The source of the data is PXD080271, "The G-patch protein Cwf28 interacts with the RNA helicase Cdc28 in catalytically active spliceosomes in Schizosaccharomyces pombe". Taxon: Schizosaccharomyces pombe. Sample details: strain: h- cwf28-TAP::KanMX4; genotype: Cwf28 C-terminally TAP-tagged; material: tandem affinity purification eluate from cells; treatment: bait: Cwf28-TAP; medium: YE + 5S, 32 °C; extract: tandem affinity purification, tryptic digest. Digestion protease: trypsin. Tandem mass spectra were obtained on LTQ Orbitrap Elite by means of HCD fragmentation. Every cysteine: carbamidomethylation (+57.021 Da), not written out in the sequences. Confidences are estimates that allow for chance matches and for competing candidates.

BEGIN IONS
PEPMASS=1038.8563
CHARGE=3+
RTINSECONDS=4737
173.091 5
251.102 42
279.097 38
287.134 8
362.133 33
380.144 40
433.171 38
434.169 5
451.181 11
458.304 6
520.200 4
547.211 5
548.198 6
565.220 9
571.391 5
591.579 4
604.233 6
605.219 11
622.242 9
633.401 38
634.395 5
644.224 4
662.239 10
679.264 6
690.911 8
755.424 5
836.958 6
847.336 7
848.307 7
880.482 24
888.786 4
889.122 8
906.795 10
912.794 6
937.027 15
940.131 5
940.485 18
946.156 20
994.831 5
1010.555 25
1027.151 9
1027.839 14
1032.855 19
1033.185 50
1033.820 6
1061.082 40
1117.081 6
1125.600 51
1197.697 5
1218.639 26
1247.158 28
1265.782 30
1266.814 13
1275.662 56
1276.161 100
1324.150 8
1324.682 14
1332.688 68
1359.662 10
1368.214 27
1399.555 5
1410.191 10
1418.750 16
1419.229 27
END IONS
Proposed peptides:
1) DYTANGGWETFLSYEDPKQDILIGLLR (confident, 99%)
Modified residues: none
Theoretical neutral mass: 3113.5346 Da
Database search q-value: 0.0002
Source protein: Elongator complex protein 3 (elp3, O14023)
Residues: 423-449
Order not fixed by the main ion series: D1-Y2, P17-L22, G24-R27
Ion assignments: 458.30 y4, 571.39 y5, 1265.78 y11, 633.40 y11++, 690.91 y12++, 755.42 y13++, 836.96 y14++, 880.48 y15++, 937.03 y16++, 1010.56 y17++, 1061.08 y18++, 1125.60 y19++, 1218.64 y20++, 1247.16 y21++, 1275.66 y22++, 1332.69 y23++, 1368.21 y24++, 1418.75 y25++, 946.16 y25+++, 279.10 b2, 380.14 b3, 451.18 b4, 565.22 b5, 622.24 b6, 679.26 b7, 1117.08 y19-NH3++, 1324.15 y23-NH3++, 1410.19 y25-NH3++, 362.13 b3-H2O, 433.17 b4-H2O, 547.21 b5-H2O, 548.20 b5-NH3, 604.23 b6-H2O, 605.22 b6-NH3, 662.24 b7-NH3, 847.34 b8-H2O, 848.31 b8-NH3, 251.10 a2, 1032.86 parent-H2O+++, 1033.19 parent-NH3+++, 173.09 int TA, 287.13 int TAN, 1276.16 y22++ isotope